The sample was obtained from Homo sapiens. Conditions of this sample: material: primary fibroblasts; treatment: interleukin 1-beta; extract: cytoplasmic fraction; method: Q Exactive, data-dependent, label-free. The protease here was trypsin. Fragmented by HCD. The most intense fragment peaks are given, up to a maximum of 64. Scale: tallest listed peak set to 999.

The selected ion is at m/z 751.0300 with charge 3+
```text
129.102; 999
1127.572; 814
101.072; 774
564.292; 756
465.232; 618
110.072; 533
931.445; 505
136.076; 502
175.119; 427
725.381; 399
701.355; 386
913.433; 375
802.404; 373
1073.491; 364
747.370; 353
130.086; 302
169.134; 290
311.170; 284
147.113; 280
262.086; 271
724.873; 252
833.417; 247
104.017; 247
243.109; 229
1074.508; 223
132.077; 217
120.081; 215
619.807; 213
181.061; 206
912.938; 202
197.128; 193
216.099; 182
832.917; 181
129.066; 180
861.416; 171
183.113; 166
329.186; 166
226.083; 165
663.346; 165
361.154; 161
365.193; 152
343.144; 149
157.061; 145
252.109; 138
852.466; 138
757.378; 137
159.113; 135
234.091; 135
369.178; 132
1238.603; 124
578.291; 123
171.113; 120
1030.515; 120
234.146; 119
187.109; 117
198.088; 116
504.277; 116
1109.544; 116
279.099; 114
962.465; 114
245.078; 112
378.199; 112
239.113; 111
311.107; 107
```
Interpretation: LGTNM(ox)YSVNQPVETHVSGSSK
Match confidence: 99%
Molecular formula: C94H151N27O35S
Calculated monoisotopic mass: 2250.0587 Da
Mass error: +4.2 ppm
Matched intensity: 51%
Protein match: Protein OSCP1 (OSCP1, Q8WVF1)
Location: 256-276
Protein's organism: Homo sapiens
Neutral mass: 2250.068 Da
Order not fixed by the main ion series: L1-G2, T3-Q10, G18-S19
Ions assigned: 129.102 is y1-H2O+; 1127.572 is y11+; 101.072 is imm Q; 564.292 is y6+; 465.232 is y5+; 110.072 is imm H; 931.445 is y9+; 136.076 is imm Y; 701.355 is y7+; 913.433 is y9-H2O+; 802.404 is y8+; 130.086 is y1-NH3+; 147.113 is y1+; 619.807 is y12-NH3++; 663.346 is int PVETHV; 369.178 is b4-NH3+; 1238.603 is y12-NH3+; 171.113 is b2+; 1030.515 is y10+; 234.146 is y2+; 1109.544 is y11-H2O+; 378.199 is y4+